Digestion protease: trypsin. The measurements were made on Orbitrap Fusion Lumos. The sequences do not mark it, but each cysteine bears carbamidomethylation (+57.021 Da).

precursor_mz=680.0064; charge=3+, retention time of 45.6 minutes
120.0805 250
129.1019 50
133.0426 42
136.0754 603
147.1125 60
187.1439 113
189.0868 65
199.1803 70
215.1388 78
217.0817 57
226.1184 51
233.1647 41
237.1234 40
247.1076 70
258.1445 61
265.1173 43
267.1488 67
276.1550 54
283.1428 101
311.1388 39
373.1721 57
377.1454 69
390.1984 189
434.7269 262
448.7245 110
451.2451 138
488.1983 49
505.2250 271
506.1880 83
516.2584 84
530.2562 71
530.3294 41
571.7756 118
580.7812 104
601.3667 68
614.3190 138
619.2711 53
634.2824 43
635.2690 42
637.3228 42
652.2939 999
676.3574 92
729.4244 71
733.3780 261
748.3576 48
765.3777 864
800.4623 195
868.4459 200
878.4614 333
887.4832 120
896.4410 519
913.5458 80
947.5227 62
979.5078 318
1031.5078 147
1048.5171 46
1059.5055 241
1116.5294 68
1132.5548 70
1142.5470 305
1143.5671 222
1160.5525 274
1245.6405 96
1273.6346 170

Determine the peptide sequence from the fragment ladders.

At charge 3+, a precursor m/z of 680.0064 gives a neutral mass of 2036.997 Da.

y ions read from the C-terminal end; the starting point is water plus a proton (19.018):
y1 147.1125: +128.0947 = K
y2 276.1550: +129.0425 = E
y3 390.1984: +114.0434 = N
y4 505.2250: +115.0266 = D
y5 652.2939: +147.0689 = F
y6 765.3777: +113.0838 = L/I
y7 878.4614: +113.0837 = L/I
y8 979.5078: +101.0464 = T
From: last y ion; to: whole peptide (MH+); difference: 1058.50 = a gap that this step does not resolve

b fragments, read from the N-terminus, starting with one proton (1.007):
b(n) 451.2451: +450.2378 = a gap that this step does not resolve
b(n) 676.3574: +225.1123 = maybe P + Q; order not shown
b(n) 733.3780: +57.0206 = G
b(n) 896.4410: +163.0630 = Y
b(n) 1059.5055: +163.0645 = Y
b(n) 1160.5525: +101.0470 = T
b(n) 1273.6346: +113.0821 = L/I

Reading, N- to C-terminus: <450.2378><225.1123>GYYTLLFDNEK (unresolved stretches are given as masses). Each L may be isoleucine.

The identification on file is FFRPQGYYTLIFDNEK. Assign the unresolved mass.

- FFR: calculated 450.238, observed 450.2378
- PQ: calculated 225.111, observed 225.1123
Calculated mass 2037.000 Da; observed 2036.997 Da.

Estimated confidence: 0.99
Identified fragments: {"y1": 147.1125, "y2": 276.1550, "y3": 390.1984, "y4": 505.2250, "y5": 652.2939, "y6": 765.3777, "y7": 878.4614, "y8": 979.5078, "b3": 451.2451, "b5": 676.3574, "b6": 733.3780, "b7": 896.4410, "b7^2+": 448.7245, "b8": 1059.5055, "b8^2+": 530.2562, "b9": 1160.5525, "b9^2+": 580.7812, "b10": 1273.6346, "b10^2+": 637.3228, "y1-H2O": 129.1019, "y2-H2O": 258.1445, "y3-NH3": 373.1721, "y4-NH3": 488.1983, "y5-H2O": 634.2824, "y5-NH3": 635.2690, "y6-NH3": 748.3576, "b9-H2O": 1142.5470, "b9-H2O^2+": 571.7756, "a2": 267.1488, "a7": 868.4459, "a8": 1031.5078, "a9": 1132.5548, "a10": 1245.6405, "internal-TL-CO": 187.1439, "internal-TL": 215.1388, "internal-PQ": 226.1184, "internal-YT-CO": 237.1234, "internal-YT-H2O": 247.1076, "internal-YT": 265.1173, "internal-FDN": 377.1454, "internal-FDNE": 506.1880, "imm(F)": 120.0805, "imm(Y)": 136.0754}